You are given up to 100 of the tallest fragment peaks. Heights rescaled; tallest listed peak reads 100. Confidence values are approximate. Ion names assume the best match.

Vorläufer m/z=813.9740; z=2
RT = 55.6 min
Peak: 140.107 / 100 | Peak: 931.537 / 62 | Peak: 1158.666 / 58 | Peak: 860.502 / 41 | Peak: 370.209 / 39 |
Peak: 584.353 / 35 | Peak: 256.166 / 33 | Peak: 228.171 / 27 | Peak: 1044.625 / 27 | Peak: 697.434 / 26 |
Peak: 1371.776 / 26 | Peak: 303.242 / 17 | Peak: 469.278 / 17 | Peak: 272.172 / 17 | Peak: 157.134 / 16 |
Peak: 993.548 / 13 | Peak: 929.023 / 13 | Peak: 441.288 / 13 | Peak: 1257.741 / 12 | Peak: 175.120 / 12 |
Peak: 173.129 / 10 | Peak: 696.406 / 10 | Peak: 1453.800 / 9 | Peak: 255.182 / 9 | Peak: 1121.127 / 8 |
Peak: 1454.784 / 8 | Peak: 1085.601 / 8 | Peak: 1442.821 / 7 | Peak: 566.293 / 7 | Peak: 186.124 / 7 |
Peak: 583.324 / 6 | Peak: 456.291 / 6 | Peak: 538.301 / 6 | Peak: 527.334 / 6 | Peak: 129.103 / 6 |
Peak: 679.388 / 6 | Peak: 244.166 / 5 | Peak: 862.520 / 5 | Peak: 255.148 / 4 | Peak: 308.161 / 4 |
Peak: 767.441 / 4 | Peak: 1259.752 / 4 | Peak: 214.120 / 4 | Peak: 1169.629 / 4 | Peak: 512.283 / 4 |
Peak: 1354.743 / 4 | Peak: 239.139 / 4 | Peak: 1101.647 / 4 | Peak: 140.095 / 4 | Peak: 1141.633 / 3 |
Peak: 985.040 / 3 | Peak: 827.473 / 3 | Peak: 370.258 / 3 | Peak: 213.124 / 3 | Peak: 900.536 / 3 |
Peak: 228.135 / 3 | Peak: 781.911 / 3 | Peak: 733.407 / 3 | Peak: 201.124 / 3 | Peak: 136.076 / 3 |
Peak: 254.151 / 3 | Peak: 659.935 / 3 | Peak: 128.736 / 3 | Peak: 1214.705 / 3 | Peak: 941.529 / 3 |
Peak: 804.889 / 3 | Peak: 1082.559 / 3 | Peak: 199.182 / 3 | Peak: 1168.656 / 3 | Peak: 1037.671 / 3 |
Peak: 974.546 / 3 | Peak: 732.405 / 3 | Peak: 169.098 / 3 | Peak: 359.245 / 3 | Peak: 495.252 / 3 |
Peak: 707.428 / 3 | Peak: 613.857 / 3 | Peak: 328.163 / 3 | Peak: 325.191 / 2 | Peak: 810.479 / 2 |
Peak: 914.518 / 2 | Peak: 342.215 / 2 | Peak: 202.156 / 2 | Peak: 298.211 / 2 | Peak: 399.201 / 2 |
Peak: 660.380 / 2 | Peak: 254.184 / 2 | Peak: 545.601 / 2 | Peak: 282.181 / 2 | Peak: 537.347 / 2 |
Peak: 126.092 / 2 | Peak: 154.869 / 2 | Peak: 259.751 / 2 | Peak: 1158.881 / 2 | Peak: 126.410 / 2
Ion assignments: y1 +R 175.120, y2 +P 272.172, y3 +K[Propionyl] 456.291, y4 +A 527.334, y5 +G 584.353, y6 +L 697.434, y7 +Y 860.502, y8 +A 931.537, y9 +L 1044.625, y10 +N 1158.666, y11 +V 1257.741, y12 +N 1371.776, y13 +A 1442.821, b2 +K[Propionyl]A 256.166, b3 +N 370.209, b4 +V 469.278, b5 +N 583.324, b6 +L 696.406, b7 +A 767.441, y2-NH3 255.148, y8-NH3 914.518, y10-NH3 1141.633, y12-NH3 1354.743, b2-NH3 239.139, b5-NH3 566.293, a1 157.134, a2 228.171, a3 342.215, internal-NV-CO 186.124, internal-NV 214.120, internal-NL 228.135, internal-K[Propionyl]P 282.181, internal-NVN 328.163, internal-ANVN 399.201, imm Y 136.076
What it could be: {"K[Propionyl]ANVNLAYLGAK[Propionyl]PR": 0.90}
Modifications: propionylation on K1 and propionylation on K12
Theoretical neutral mass: 1625.9253 Da
Error: +5.0 ppm
Cleavages seen: 13 of 13

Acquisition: Derived from Homo sapiens. Total extracts run on SDS-PAGE; histone and SNAP-H3.3 bands excised, propionylated, trypsin digested, C8 StageTip cleaned; C18 nanoLC 50-min gradient, Q Exactive HF DDA top10. Protease: trypsin. Mass spectrometer Q Exactive HF, fragmentation HCD.